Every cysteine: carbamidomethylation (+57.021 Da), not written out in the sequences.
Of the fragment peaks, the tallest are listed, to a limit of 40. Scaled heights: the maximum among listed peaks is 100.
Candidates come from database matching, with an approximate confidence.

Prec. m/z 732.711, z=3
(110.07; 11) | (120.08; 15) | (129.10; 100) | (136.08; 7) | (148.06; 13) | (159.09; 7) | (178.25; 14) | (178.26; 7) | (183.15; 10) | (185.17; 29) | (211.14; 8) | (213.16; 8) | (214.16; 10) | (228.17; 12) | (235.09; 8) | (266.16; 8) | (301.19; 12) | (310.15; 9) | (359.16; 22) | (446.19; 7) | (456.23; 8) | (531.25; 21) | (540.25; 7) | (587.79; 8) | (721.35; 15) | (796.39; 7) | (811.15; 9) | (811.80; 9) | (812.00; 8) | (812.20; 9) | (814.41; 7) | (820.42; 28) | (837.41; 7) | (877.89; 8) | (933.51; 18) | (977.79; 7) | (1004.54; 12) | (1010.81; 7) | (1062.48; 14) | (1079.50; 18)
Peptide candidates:
1. QITKYSGEGDLAIVKFSPNE, probability 0.90
Modifications: none
Formula: C98H154N24O33
Monoisotopic mass: 2195.1110 Da
Share of listed intensity explained: 40%
Backbone bonds with an ion: 8 of 19
Source protein: Glutamyl endopeptidase (sspA, P0C1U8)
Residues: 152-171
Measured neutral mass: 2195.111 Da
Fragment assignments: 120.08 is imm F | 136.08 is imm Y | 148.06 is y1 | 214.16 is a2 | 359.16 is y3 | 446.19 is y4 | 531.25 is b10-H2O(2+) | 540.25 is b10(2+) | 587.79 is b11-H2O(2+) | 721.35 is y6 | 820.42 is y7 | 933.51 is y8 | 1004.54 is y9 | 1062.48 is b10-NH3 | 1079.50 is b10

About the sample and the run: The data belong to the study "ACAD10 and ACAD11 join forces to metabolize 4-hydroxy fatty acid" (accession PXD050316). The sample analysed here came from Homo sapiens. The study examines how ACAD10 and ACAD11 metabolize 4-hydroxy fatty acids and how ACAD10 is internally cleaved during maturation. This dataset contains proteomic analysis of HA-tagged ACAD10 pulled down from HepG2 cells, used to map the internal cleavage site of ACAD10 by searching with trypsin or GluC (semi-specific) digestion settings. HA/SBP-tagged ACAD10 affinity-purified from HepG2 lysate with anti-HA or streptavidin beads; S-Trap digestion with trypsin/LysC; nano-LC reversed-phase C18 gradient; Orbitrap Fusion Lumos DDA with HCD, Orbitrap MS1/MS2; Proteome Discoverer Sequest search. Sample conditions: material: cell lysate affinity pull-down; extract: anti-HA pull-down. Digestion was done with Glu-C. Mass spectrometer: Orbitrap Fusion Lumos. Fragmentation method: HCD.